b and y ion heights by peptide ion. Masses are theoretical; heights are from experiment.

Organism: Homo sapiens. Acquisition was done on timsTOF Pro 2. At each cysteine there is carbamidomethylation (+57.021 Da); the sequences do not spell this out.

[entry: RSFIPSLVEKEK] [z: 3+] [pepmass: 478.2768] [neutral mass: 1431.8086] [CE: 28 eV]
m/z,intensity [%],annotation
244.140,39,b2
276.155,58,y2
316.684,65,y5 2+
391.209,79,b3
401.235,49,b7 2+
404.250,58,y3
465.269,78,y8 2+
504.293,100,b4
515.290,44,b9 2+
533.293,90,y4
632.361,67,y5
643.859,24,b11 2+
688.378,61,b6
745.445,72,y6
801.462,45,b7
832.477,75,y7
900.530,32,b8
929.530,56,y8
1029.573,70,b9

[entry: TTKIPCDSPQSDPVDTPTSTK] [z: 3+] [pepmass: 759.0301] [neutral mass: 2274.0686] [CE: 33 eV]
m/z,intensity [%],annotation
331.198,29,b3
444.282,65,b4
452.216,36,b8 2+
473.248,15,y9 2+
500.742,35,b9 2+
530.761,30,y10 2+
533.293,32,y5
564.771,22,b10 2+
574.278,27,y11 2+
608.287,100,b11 2+
634.341,18,y6
665.801,48,b12 2+
686.833,6,y13 2+
701.365,18,b6
714.327,15,b13 2+
730.349,21,y14 2+
749.368,42,y7
763.861,15,b14 2+
816.392,15,b7
848.436,15,y8
903.424,51,b8
916.404,39,y17 2+
945.489,51,y9
972.946,5,y18 2+
1000.477,12,b9
1014.465,36,b19 2+
1036.994,16,y19 2+
1060.516,15,y10
1087.518,7,y20 2+
1128.535,15,b10
1147.548,17,y11
1215.567,20,b11
1275.606,10,y12
1330.594,15,b12
1372.659,12,y13

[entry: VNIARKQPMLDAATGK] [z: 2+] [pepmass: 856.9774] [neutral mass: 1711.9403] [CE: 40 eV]
m/z,intensity [%],annotation
305.182,69,y3
376.219,71,y4
447.256,100,y5
554.341,74,b5
562.283,68,y6
682.436,83,b6
806.408,78,y8
810.494,63,b7
903.460,21,y9
1031.519,64,y10
1266.699,73,b11

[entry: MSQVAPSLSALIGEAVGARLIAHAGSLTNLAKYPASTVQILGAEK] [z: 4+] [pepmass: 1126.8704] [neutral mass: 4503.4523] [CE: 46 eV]
m/z,intensity [%],annotation
347.138,70,b3
446.207,52,b4
517.244,41,b5
517.298,59,y5
814.413,34,b8
901.445,32,b9
952.528,77,y18 2+
1068.596,100,b22 2+

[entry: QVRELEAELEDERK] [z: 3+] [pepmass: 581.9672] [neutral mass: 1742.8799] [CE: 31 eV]
m/z,intensity [%],annotation
228.134,33,b2
257.143,44,b4 2+
303.214,13,y2
313.685,36,b5 2+
338.667,8,y5 2+
378.206,34,b6 2+
384.235,29,b3
395.209,36,y6 2+
413.725,46,b7 2+
432.257,60,y3
459.730,47,y7 2+
478.246,42,b8 2+
495.249,39,y8 2+
513.278,34,b4
547.283,93,y4
559.770,29,y9 2+
599.309,25,b10 2+
626.362,29,b5
656.823,38,b11 2+
676.326,100,y5
755.405,42,b6
758.884,30,y12 2+
789.410,57,y6
799.394,25,b13 2+
808.418,37,y13 2+
826.442,69,b7
918.453,33,y7
955.484,95,b8
989.490,40,y8
1068.568,31,b9
1118.532,27,y9

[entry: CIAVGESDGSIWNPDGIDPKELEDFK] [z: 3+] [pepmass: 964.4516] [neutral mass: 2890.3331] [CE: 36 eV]
m/z,intensity [%],annotation
274.122,59,b2
294.181,57,y2
345.159,75,b3
444.228,94,b4
501.249,58,b5
503.266,83,y8 2+
560.780,60,y9 2+
630.292,45,b6
645.832,72,y11 2+
717.324,29,b7
751.872,63,y13 2+
808.894,49,y14 2+
832.351,50,b8
889.372,64,b9
901.933,73,y15 2+
958.475,93,y16 2+
976.404,28,b10
1001.991,100,y17 2+
1005.525,40,y8
1030.502,42,y18 2+
1056.489,49,b20 2+
1089.488,48,b11
1131.532,53,y20 2+
1196.053,70,y21 2+
1224.564,53,y22 2+
1274.098,39,y23 2+
1275.567,43,b12
1309.616,39,y24 2+
1389.610,14,b13
1502.737,34,y13
1616.780,50,y14